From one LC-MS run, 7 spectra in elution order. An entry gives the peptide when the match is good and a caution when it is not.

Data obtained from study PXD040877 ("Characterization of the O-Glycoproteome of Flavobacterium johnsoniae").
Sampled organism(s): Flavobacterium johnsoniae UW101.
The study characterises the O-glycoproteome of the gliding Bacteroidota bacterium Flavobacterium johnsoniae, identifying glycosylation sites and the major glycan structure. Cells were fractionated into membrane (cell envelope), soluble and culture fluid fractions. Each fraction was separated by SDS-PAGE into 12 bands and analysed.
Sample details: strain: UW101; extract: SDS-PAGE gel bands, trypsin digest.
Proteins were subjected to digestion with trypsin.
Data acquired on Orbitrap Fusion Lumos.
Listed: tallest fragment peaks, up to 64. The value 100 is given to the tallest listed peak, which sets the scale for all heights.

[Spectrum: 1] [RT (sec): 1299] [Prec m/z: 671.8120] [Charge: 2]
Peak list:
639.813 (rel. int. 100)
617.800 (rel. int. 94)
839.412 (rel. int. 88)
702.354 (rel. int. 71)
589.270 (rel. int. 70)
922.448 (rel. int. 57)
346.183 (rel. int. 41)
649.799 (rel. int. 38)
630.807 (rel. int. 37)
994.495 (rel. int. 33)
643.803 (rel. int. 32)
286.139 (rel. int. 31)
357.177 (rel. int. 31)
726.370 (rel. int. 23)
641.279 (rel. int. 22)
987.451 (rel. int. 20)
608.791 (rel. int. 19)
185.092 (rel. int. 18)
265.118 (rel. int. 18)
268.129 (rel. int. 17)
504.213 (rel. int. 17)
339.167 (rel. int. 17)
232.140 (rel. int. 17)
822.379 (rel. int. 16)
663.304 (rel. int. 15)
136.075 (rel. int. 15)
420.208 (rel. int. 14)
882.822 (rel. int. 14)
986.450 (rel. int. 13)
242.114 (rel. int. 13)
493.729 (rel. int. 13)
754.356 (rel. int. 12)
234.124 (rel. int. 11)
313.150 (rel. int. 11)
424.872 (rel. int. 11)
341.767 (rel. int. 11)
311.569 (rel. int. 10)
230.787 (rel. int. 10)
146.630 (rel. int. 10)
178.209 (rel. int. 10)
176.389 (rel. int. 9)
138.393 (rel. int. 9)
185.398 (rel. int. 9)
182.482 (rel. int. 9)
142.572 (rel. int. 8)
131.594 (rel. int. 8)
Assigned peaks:
232.140,y2 +GR
346.183,y3 +N
589.270,y5 +NE
702.354,y6 +I
839.412,y7 +H
420.208,y7 2+
986.450,y8 +M[Oxidation]
493.729,y8 2+
185.092,b2 +[Delta:H(2)C(2)]-TG
286.139,b3 +T
357.177,b4 +A
504.213,b5 +M[Oxidation]
754.356,b7 +HI
822.379,y7-NH3
922.448,y8-CH4SO
268.129,b3-H2O
339.167,b4-H2O
639.813,precursor-CH4SO 2+
663.304,precursor-NH3 2+
Proposed peptide: [Delta:H(2)C(2)]-TGTAM[Oxidation]HINENGR
Confidence in the match: highly likely, 85%
Protein: YD repeat protein (Fjoh_0606, A5FMC0); Residues: 2287-2298; Organism: Flavobacterium johnsoniae; Residues whose order the peaks leave open: T1-G2, N8-E9, G11-R12

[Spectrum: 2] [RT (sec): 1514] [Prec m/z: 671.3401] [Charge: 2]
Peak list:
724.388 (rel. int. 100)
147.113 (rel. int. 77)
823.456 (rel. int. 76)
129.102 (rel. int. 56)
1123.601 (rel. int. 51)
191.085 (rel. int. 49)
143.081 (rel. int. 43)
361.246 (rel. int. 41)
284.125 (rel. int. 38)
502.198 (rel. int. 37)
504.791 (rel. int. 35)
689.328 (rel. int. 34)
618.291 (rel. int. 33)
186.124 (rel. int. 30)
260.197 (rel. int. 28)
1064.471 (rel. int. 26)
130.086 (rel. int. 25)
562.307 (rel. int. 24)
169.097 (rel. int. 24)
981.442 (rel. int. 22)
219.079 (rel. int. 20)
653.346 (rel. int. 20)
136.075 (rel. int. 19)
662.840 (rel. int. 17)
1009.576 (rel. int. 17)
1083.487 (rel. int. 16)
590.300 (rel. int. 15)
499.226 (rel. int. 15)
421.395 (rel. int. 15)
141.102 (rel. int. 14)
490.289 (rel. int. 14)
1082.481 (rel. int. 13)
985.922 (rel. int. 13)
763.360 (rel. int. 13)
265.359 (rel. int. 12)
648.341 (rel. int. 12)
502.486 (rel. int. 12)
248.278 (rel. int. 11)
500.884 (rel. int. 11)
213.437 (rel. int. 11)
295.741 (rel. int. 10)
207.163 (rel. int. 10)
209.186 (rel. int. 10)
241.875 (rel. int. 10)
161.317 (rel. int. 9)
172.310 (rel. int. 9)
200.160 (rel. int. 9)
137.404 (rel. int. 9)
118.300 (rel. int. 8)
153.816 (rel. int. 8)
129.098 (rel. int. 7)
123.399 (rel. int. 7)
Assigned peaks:
147.113,y1 +K
260.197,y2 +L
361.246,y3 +T
490.289,y4 +E
653.346,y5 +Y
724.388,y6 +A
823.456,y7 +V
504.791,y8 2+ +K[Carbamidomethyl]
1123.601,y9 +D
562.307,y9 2+
219.079,b2 +SM
618.291,b5 +DK[Carbamidomethyl]V
689.328,b6 +A
981.442,b8 +YE
1082.481,b9 +T
129.102,y1-H2O
130.086,y1-NH3
502.198,b4-NH3
1064.471,b9-H2O
191.085,a2
590.300,a5
136.075,immonium Y
1083.487,b9 M+1
Proposed peptide: SMDK[Carbamidomethyl]VAYETLK
Confidence in the match: more likely than not, 75%

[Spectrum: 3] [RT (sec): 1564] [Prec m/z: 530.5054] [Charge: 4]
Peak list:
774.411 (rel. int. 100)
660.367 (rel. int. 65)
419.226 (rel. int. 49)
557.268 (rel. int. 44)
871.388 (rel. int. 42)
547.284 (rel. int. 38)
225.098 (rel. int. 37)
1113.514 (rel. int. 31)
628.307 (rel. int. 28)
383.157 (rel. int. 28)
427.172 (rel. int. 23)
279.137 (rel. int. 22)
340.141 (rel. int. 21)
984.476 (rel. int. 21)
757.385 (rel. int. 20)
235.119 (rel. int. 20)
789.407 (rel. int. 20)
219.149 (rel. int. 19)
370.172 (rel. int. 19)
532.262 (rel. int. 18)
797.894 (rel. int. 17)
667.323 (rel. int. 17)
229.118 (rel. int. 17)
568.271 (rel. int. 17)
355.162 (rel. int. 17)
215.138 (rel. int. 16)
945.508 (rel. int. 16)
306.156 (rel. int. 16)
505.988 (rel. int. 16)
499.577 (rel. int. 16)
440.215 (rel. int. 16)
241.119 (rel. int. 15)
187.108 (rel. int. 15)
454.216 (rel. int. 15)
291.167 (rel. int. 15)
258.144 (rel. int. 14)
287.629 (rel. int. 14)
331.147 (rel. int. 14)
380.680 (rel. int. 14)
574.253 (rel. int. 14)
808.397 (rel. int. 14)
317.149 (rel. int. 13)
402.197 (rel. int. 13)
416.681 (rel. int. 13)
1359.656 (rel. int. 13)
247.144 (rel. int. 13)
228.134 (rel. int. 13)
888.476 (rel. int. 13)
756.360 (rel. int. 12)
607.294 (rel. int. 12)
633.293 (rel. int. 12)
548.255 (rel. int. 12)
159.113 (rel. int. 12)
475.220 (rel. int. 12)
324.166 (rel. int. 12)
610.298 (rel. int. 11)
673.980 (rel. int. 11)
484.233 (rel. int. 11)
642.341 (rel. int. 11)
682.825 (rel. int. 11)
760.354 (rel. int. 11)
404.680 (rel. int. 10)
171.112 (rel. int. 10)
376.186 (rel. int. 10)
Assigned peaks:
291.167,y3 +SGK
557.268,y5 +HE
279.137,y5 2+
628.307,y6 +A
756.360,y7 +Q
871.388,y8 +D
984.476,y9 +I
1113.514,y10 +E
1359.656,y12 +FV
499.577,y13 3+ +H
673.980,y17 3+
187.108,b2 +VS
324.166,b3 +H
760.354,b6 +W[Oxidation]PH
380.680,b6 2+
454.216,b7 2+ +F
568.271,b9 2+ +VE
402.197,y4-H2O
610.298,y6-H2O
370.172,y7-NH3 2+
484.233,y9-NH3 2+
548.255,y10-H2O 2+
306.156,b3-H2O
159.113,a2
376.186,internal FVE
427.172,internal SHW[Oxidation]
574.253,internal HW[Oxidation]PH
Proposed peptide: VSHW[Oxidation]PHFVEIDQAHESGK
Confidence in the match: about even, 60%
Alternatives: VSHWPH[Oxidation]FVEIDQAHESGK (less likely, 10%); VSHWP[Oxidation]HFVEIDQAHESGK (less likely, 5%)

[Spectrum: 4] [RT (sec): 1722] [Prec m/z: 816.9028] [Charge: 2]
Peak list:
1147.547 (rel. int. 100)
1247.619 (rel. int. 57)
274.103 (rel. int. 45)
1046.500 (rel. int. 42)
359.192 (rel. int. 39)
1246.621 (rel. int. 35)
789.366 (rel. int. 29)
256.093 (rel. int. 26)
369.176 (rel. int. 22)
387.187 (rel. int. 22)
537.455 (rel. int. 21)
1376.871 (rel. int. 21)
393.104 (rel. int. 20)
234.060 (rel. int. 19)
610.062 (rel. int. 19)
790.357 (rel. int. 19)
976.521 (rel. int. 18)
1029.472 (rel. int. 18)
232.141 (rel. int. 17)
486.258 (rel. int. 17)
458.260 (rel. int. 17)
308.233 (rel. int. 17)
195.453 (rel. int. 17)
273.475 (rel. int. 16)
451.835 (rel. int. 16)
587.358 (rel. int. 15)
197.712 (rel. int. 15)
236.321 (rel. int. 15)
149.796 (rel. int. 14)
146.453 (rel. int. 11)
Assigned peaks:
789.366,y6
1046.500,y9 +GSI
1147.547,y10 +T
1246.621,y11 +V
274.103,b3 +N[Deamidated]TG
387.187,b4 +L
486.258,b5 +V
1029.472,y9-NH3
256.093,b3-H2O
369.176,b4-H2O
359.192,a4
458.260,a5
Proposed peptide: N[Deamidated]TGLVTGSIYNNNHK
Confidence in the match: highly likely, 85%
Elemental formula: C69H109N21O25; Protein: Two component regulator three Y domain protein (Fjoh_0602, A5FMD2); Residues: 2087-2101; Organism: Flavobacterium johnsoniae; Residues whose order the peaks leave open: N1-G3, G7-I9, Y10-K15

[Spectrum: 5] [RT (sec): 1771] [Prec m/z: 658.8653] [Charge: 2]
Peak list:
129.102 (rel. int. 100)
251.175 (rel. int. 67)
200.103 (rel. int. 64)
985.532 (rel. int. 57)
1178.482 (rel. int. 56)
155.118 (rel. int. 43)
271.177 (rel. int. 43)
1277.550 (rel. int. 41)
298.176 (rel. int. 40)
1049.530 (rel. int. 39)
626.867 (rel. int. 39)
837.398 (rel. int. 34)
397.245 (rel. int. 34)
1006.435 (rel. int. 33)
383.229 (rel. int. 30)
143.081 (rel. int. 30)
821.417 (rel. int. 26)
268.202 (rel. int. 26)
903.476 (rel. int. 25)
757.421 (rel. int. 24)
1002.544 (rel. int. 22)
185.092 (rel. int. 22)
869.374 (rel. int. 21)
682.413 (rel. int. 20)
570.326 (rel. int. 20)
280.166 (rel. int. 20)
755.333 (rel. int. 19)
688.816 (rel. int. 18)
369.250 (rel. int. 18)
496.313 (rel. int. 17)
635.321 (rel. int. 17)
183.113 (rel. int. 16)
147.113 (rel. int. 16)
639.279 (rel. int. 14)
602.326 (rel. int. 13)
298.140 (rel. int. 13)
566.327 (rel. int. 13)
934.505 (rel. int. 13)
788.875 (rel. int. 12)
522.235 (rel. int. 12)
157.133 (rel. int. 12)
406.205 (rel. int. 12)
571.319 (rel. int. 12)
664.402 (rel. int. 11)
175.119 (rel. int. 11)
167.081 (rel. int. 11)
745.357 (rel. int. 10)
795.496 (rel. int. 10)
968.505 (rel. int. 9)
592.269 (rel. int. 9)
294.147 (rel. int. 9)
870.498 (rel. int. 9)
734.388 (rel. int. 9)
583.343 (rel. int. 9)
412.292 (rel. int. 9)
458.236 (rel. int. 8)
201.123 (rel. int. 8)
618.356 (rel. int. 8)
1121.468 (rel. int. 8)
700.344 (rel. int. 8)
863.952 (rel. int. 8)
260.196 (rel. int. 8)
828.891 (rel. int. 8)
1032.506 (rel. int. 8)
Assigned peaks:
147.113,y1 +K
294.147,y2 +M[Oxidation]
522.235,y4 +NN
635.321,y5 +I
734.388,y6 +V
821.417,y7 +S
934.505,y8 +I
1049.530,y9 +D
268.202,b2 +[Delta:H(2)C(2)]-IK
383.229,b3 +D
496.313,b4 +I
583.343,b5 +S
682.413,b6 +V
795.496,b7 +I
129.102,y1-H2O
458.236,y4-CH4SO
571.319,y5-CH4SO
757.421,y7-CH4SO
985.532,y9-CH4SO
1032.506,y9-NH3
251.175,b2-NH3
664.402,b6-H2O
626.867,precursor-CH4SO 2+
Proposed peptide: [Delta:H(2)C(2)]-IKDISVINNM[Oxidation]K
Confidence in the match: highly likely, 85%
Protein: PKD domain containing protein (Fjoh_0604, A5FMD4); Residues: 318-328; Organism: Flavobacterium johnsoniae; Residues whose order the peaks leave open: I1-K2

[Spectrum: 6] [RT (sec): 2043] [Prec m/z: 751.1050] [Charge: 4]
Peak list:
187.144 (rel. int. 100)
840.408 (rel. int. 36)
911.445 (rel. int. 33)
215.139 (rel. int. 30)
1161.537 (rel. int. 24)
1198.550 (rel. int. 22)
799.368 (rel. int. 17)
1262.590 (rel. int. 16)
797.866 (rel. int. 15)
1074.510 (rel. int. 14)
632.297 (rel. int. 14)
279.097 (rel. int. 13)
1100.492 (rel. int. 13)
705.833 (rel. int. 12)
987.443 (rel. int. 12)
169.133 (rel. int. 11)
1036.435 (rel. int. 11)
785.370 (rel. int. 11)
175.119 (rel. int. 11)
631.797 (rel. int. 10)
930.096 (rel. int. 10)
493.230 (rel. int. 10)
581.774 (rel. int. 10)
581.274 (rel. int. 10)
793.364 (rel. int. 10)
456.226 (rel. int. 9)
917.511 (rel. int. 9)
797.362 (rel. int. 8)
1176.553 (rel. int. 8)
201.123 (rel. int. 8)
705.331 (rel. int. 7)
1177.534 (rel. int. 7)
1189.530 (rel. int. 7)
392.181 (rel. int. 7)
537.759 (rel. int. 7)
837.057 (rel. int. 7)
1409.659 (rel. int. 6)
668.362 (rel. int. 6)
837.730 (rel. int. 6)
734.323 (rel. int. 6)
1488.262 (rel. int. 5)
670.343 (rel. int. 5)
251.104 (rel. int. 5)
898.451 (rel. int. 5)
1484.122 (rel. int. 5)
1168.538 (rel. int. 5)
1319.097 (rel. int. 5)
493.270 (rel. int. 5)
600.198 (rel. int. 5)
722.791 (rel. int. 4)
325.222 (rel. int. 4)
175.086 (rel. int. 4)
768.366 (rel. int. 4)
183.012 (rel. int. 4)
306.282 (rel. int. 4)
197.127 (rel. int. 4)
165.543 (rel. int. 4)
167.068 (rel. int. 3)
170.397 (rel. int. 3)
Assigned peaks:
175.119,y1 +R
668.362,y5
840.408,y7 +GD
911.445,y8 +A
456.226,y8 2+
1074.510,y9 +Y
537.759,y9 2+
1161.537,y10 +S
581.274,y10 2+
1262.590,y11 +T
631.797,y11 2+
1409.659,y12 +F
705.331,y12 2+
1036.435,y17 2+
1100.492,y18 2+ +K
1198.550,y20 2+ +PV
799.368,y20 3+
837.057,y21 3+ +I
215.139,b2 +TL
493.230,b4 +YD
797.362,y13-H2O 2+
197.127,b2-H2O
187.144,a2
251.104,internal SY
279.097,internal YD
325.222,internal PVK
392.181,internal LYD
670.343,internal PVKDTE
581.774,y10 2+ M+1
632.297,y11 2+ M+1
705.833,y12 2+ M+1
797.866,y13-H2O 2+ M+1
Proposed peptide: TLYDIPVKDTEDW[Oxidation]FTSYAGDNNHKR
Confidence in the match: more likely than not, 65%

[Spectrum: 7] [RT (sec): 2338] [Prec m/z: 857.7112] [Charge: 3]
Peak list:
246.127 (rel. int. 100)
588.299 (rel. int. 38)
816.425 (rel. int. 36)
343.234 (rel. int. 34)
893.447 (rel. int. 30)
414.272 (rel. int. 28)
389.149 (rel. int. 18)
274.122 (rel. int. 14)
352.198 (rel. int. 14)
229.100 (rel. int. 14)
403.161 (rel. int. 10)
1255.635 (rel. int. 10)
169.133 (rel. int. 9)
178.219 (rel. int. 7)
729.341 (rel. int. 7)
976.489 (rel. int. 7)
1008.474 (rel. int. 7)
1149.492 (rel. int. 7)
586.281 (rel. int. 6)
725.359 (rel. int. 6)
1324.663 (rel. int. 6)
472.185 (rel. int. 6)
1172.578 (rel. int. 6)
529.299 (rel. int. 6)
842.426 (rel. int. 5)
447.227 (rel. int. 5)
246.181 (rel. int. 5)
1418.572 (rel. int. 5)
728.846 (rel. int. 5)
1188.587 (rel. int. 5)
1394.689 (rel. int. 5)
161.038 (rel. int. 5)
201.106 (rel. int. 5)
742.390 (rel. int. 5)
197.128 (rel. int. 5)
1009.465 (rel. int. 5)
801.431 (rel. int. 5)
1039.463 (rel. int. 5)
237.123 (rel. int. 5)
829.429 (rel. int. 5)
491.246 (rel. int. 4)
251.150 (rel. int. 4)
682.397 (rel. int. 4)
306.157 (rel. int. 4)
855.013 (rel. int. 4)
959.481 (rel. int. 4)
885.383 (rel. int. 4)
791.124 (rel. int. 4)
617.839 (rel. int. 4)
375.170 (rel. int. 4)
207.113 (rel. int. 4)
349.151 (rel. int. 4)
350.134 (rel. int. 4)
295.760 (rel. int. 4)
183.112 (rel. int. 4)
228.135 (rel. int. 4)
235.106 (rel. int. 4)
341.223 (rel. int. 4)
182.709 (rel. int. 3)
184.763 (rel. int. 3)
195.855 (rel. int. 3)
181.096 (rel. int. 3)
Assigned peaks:
246.181,y2 +VK
343.234,y3 +P
414.272,y4 +A
529.299,y5 +D
816.425,y7 +PW[Trp->Kynurenin]
728.846,y13 2+
274.122,b2 +C[Carbamidomethyl]L
389.149,b3 +D
1255.635,y12-CH4SO
472.185,b4-H2O
246.127,a2
169.133,internal PV-CO
197.128,internal PV
207.113,internal YA-CO
228.135,internal GGI
235.106,internal YA
350.134,internal YAD
403.161,internal PW[Trp->Kynurenin]D
Proposed peptide: C[Carbamidomethyl]LDTYADFEHM[Oxidation]EGGIPW[Trp->Kynurenin]DAPVK
Confidence in the match: less likely, 35%